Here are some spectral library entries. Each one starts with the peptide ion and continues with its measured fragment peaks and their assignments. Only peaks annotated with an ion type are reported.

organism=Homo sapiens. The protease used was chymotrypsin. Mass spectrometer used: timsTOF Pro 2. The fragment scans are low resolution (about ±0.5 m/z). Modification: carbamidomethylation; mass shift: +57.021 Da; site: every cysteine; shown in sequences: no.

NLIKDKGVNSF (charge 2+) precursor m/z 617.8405
228.17; 20 <b2+> | 341.25; 37 <b3+> | 367.19; 8 <y3+> | 466.27; 9 <y4+> | 469.31; 13 <b4+>
504.30; 26 <y9++> | 523.28; 9 <y5+> | 535.33; 39 <b10++> | 566.34; 23 <b5-H2O+> | 608.86; 25 <p-H2O++>
651.36; 12 <y6+> | 766.38; 38 <y7+> | 767.39; 10 <y7+ isotope> | 769.47; 12 <b7+> | 868.54; 16 <b8+>
869.53; 10 <b8+ isotope> | 877.44; 14 <y8-NH3+> | 894.46; 100 <y8+> | 965.54; 15 <b9-NH3+> | 982.55; 12 <b9+>
990.52; 10 <y9-NH3+> | 1007.54; 53 <y9+> | 1008.55; 29 <y9+ isotope>
Certainty: very high

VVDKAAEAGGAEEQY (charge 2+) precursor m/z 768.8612
439.21; 37 <y3+> | 513.34; 43 <b5+> | 584.36; 48 <b6+> | 639.32; 35 <y5+> | 713.39; 100 <b7+>
759.87; 56 <p-H2O++> | 766.41; 46 <b8-H2O+> | 784.42; 60 <b8+> | 824.35; 61 <y8+> | 841.45; 33 <b9+>
969.50; 67 <b11+> | 1098.53; 64 <b12+>
Certainty: very high

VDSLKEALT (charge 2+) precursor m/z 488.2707
215.17; 19 <b2+> | 284.16; 7 <b3-H2O+> | 337.72; 11 <y6++> | 433.22; 10 <y4+> | 525.29; 8 <b5-H2O+>
561.31; 9 <y5+> | 674.29; 11 <y6+> | 743.41; 13 <b7+> | 761.41; 100 <y7+>
Certainty: high

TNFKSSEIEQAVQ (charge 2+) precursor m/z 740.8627
246.18; 21 <y2+> | 363.20; 10 <b3+> | 428.24; 16 <y4-NH3+> | 445.27; 27 <y4+> | 550.29; 16 <a5+>
559.82; 12 <y10++> | 574.31; 33 <y5+> | 582.80; 73 <b10++> | 618.32; 100 <b11++> | 794.38; 13 <b7+>
907.45; 22 <b8+> | 1036.49; 10 <b9+> | 1235.56; 18 <b11+> | 1236.56; 16 <b11+ isotope>
Certainty: very high

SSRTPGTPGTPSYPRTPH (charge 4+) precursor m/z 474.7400
293.68; 8 <b6++> | 331.20; 13 <b3+> | 404.25; 51 <y11+++ or a4+> | 415.22; 11 <b4-NH3+> | 429.25; 9 <y7++>
432.25; 8 <b4+> | 470.30; 15 <p-H2O++++> | 477.77; 75 <y8++> | 528.29; 20 <y9++> | 556.80; 8 <y10++>
558.32; 13 <a6+> | 586.32; 100 <b6+> | 587.32; 30 <b6+ isotope> | 590.32; 7 <y5-NH3+> | 605.33; 26 <y11++>
607.35; 66 <y5+> | 608.35; 30 <y5+ isotope> | 659.37; 48 <a7+> | 669.35; 27 <b7-H2O+> | 687.36; 57 <b7+>
688.36; 12 <b7+ isotope> | 770.40; 24 <y6+> | 857.43; 41 <y7+> | 954.47; 45 <y8+> | 955.47; 29 <y8+ isotope>
Certainty: very high